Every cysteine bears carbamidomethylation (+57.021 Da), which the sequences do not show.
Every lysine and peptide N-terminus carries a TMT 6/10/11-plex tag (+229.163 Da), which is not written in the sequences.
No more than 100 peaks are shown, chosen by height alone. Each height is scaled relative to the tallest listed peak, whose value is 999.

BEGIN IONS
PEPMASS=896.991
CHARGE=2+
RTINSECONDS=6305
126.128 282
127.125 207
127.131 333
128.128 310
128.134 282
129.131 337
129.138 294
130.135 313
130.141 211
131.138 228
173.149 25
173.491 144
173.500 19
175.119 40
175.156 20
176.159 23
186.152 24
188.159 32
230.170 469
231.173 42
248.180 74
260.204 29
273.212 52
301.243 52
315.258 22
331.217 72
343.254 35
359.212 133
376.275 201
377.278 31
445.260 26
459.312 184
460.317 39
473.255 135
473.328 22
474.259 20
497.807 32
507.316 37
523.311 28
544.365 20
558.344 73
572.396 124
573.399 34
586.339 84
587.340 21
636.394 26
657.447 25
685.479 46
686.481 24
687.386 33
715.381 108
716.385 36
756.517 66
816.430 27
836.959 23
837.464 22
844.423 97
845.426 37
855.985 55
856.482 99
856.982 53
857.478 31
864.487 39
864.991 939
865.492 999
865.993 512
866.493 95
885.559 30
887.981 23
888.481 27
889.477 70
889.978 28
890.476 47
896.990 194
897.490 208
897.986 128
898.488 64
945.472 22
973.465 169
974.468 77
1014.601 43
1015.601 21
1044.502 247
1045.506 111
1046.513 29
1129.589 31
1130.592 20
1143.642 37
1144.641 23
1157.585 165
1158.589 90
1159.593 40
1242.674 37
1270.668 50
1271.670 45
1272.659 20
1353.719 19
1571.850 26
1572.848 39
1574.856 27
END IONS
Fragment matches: 376.275 -> y1; 523.311 -> y2; 636.394 -> y3; 359.212 -> b1; 473.255 -> b2; 586.339 -> b3; 715.381 -> b4; 844.423 -> b5; 973.465 -> b6; 1044.502 -> b7; 1157.585 -> b8; 1270.668 -> b9; 459.312 -> y2-CH4SO; 572.396 -> y3-CH4SO; 685.479 -> y4-CH4SO; 756.517 -> y5-CH4SO; 885.559 -> y6-CH4SO; 1014.601 -> y7-CH4SO; 1143.642 -> y8-CH4SO; 331.217 -> a1; 445.260 -> a2; 558.344 -> a3; 687.386 -> a4; 816.430 -> a5; 945.472 -> a6; 1129.589 -> a8; 1242.674 -> a9; 864.991 -> p-CH4SO++; 887.981 -> p-H2O++; 888.481 -> p-NH3++; 896.990 -> p++; 230.170 -> whole tag; 126.128 -> reporter; 127.125 -> reporter; 127.131 -> reporter; 128.128 -> reporter; 128.134 -> reporter; 129.131 -> reporter; 129.138 -> reporter; 130.135 -> reporter; 130.141 -> reporter; 131.138 -> reporter; 231.173 -> whole tag 13C; 377.278 -> y1 13C; 460.317 -> y2-CH4SO 13C; 474.259 -> b2 13C; 573.399 -> y3-CH4SO 13C; 587.340 -> b3 13C; 686.481 -> y4-CH4SO 13C; 716.385 -> b4 13C; 845.426 -> b5 13C; 865.492 -> p-CH4SO++ 13C; 865.993 -> p-CH4SO++ 13C2; 866.493 -> p-CH4SO++ 13C3; 897.490 -> p++ 13C; 897.986 -> p++ 13C2; 898.488 -> p++ 13C3; 974.468 -> b6 13C; 1015.601 -> y7-CH4SO 13C; 1045.506 -> b7 13C; 1046.513 -> b7 13C2; 1130.592 -> a8 13C; 1144.641 -> y8-CH4SO 13C; 1158.589 -> b8 13C; 1159.593 -> b8 13C2; 1271.670 -> b9 13C
Shortlist:
#1 ENLEEEAIIM[Oxidation]K: 99%
Modifications: oxidation on M10
Calculated monoisotopic mass: 1791.9694 Da
Measured neutral mass: 1791.967 Da

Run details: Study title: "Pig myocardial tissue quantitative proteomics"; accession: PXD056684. The sample was obtained from Sus scrofa domesticus. Experimental condition: strain: Large White; material: myocardial tissue. Proteins were cut into peptides with trypsin. Instrument: Orbitrap Fusion (fragmentation by HCD).